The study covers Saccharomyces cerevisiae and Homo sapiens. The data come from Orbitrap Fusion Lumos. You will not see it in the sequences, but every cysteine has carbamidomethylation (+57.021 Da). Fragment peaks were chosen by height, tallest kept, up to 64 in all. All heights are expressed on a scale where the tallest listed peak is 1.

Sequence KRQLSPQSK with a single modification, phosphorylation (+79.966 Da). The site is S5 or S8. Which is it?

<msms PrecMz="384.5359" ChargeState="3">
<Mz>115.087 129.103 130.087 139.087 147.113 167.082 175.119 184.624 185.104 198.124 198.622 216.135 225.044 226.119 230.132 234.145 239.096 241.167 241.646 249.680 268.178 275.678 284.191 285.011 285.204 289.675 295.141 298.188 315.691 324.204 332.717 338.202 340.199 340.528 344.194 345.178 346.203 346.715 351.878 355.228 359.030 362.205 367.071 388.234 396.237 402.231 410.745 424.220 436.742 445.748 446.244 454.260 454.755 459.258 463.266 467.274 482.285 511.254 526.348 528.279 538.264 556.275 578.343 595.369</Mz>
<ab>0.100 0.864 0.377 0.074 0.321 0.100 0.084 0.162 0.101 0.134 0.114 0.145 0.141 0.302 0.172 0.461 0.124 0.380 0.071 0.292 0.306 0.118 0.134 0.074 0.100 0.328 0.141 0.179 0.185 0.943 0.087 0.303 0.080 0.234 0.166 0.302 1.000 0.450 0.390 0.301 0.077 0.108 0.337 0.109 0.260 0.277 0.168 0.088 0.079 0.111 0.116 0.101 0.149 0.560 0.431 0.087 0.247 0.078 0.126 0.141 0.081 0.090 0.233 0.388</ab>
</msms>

When tested against y4++ at 230.132, y2 at 234.145 and y4 at 459.258, the placement at S5 holds and the placement at S8 does not. Modified at S5: KRQLS[Phospho]PQSK.

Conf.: confident, 99%
Identified fragments: 147.11 -> y1, 234.15 -> y2, 362.21 -> y3, 459.26 -> y4, 230.13 -> y4++, 285.20 -> b2, 526.35 -> b4, 129.10 -> y1-H2O, 130.09 -> y1-NH3, 216.14 -> y2-H2O, 344.19 -> y3-H2O, 345.18 -> y3-NH3, 528.28 -> y5-H3PO4, 463.27 -> y8-H3PO4++, 268.18 -> b2-NH3, 396.24 -> b3-NH3, 198.62 -> b3-NH3++, 595.37 -> b5-H3PO4, 298.19 -> b5-H3PO4++, 346.72 -> b6-H3PO4++, 410.75 -> b7-H3PO4++, 454.26 -> b8-H3PO4++, 351.88 -> precursor-H3PO4+++